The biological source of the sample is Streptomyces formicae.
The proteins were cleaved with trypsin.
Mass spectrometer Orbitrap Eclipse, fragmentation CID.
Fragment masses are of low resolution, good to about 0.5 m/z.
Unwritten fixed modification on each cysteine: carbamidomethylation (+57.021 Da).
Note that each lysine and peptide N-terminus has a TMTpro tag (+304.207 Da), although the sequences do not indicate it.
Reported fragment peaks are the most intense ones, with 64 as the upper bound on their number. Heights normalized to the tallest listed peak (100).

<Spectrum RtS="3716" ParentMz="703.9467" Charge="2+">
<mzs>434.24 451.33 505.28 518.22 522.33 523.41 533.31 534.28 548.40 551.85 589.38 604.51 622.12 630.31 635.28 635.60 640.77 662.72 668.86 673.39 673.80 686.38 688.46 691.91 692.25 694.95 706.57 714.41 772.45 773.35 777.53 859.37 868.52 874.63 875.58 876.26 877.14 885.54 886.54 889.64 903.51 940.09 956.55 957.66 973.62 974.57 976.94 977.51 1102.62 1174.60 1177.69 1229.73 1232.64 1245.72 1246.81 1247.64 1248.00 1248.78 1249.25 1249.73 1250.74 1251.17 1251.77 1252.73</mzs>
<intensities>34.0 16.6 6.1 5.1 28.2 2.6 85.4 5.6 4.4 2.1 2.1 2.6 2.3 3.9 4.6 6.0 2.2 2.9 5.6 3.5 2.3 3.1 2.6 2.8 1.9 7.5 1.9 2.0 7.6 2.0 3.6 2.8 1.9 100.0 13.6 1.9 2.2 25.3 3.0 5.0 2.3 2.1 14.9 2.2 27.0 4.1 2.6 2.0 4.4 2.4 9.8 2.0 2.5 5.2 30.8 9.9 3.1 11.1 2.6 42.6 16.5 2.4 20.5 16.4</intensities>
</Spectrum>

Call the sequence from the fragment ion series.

A precursor at m/z 703.9467 with charge 2+ means a neutral mass of 1405.879 Da.

y ions: C-terminus first, starting mass water plus a proton (19.018):
y1 451.33: +432.31 = K(+304.21)
y2 522.33: +71.00 = A
y 777.53: +255.20 = a gap consistent with R + V
y 874.63: +97.10 = P
y 973.62: +98.99 = V
Last y -> MH+ (whole peptide): 433.27 = E with the terminal +304.21

The b series goes from the N-terminus, and its starting value is a proton (1.007):
b1 434.24: +433.23 = E with the terminal +304.21
b2 533.31: +99.07 = V
b3 630.31: +97.00 = P
b5 772.45: +142.14 = a gap consistent with A + A
b6 885.54: +113.09 = L/I
b7 956.55: +71.01 = A
Delta (MH+ - H2O - last b): 432.33 = K(+304.21)

The steps fix EVP<142.14>LAK, where a mass stands for residues that they leave open. Leu and Ile weigh the same, so both are written L.

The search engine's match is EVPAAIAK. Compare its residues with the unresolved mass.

AA accounts for the 142.14 gap (calc. 142.074).
The whole peptide comes to 1405.879 Da, against 1405.879 measured.

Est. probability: 99%
Labelled peaks:
| m/z | ion |
|---|---|
| 434.24 | b1 |
| 451.33 | y1 |
| 522.33 | y2 |
| 523.41 | y2 isotope |
| 533.31 | b2 |
| 534.28 | b2 isotope |
| 630.31 | b3 |
| 673.39 | a4 |
| 688.46 | y4-18 |
| 694.95 | precursor-18^2+ |
| 772.45 | b5 |
| 773.35 | b5 isotope |
| 777.53 | y5 |
| 874.63 | y6 |
| 875.58 | y6 isotope |
| 885.54 | b6 |
| 886.54 | b6 isotope |
| 956.55 | b7 |
| 957.66 | b7 isotope |
| 973.62 | y7 |
| 974.57 | y7 isotope |